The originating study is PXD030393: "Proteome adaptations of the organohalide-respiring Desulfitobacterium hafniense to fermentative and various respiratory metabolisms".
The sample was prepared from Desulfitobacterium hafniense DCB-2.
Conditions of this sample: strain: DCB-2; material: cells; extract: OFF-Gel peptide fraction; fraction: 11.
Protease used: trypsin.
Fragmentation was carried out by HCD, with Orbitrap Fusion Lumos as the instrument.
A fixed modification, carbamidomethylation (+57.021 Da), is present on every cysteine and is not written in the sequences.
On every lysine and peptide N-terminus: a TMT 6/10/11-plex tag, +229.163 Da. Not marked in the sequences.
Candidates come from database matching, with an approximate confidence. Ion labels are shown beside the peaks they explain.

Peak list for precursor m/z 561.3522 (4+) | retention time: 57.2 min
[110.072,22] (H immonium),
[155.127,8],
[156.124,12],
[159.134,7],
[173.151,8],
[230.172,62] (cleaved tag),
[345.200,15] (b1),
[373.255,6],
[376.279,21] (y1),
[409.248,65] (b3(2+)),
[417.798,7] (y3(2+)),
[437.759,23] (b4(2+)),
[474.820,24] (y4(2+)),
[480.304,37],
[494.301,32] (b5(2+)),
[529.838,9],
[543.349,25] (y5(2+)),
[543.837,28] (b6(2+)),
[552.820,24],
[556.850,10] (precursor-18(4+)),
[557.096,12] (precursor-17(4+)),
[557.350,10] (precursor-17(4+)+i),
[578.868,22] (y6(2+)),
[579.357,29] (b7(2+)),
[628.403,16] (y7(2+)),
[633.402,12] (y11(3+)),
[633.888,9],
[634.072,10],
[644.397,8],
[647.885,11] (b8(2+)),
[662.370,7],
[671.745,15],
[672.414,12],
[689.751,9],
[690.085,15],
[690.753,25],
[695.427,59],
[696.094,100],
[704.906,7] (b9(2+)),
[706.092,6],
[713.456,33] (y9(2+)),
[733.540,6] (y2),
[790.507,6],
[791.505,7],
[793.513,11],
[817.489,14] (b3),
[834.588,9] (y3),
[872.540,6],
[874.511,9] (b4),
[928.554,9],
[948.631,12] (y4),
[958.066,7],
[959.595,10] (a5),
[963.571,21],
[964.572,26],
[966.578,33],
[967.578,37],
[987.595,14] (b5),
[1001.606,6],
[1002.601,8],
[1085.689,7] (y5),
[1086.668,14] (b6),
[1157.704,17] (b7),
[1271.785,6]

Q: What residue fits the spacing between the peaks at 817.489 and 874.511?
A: Peak-to-peak difference 57.022; matches glycine (G), residue mass 57.021.

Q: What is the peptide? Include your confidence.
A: DKDGIVAHNTKK (0.99)

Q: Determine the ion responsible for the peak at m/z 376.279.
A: m/z 376.279 corresponds to y1, i.e. the last residue (K), charge 1+.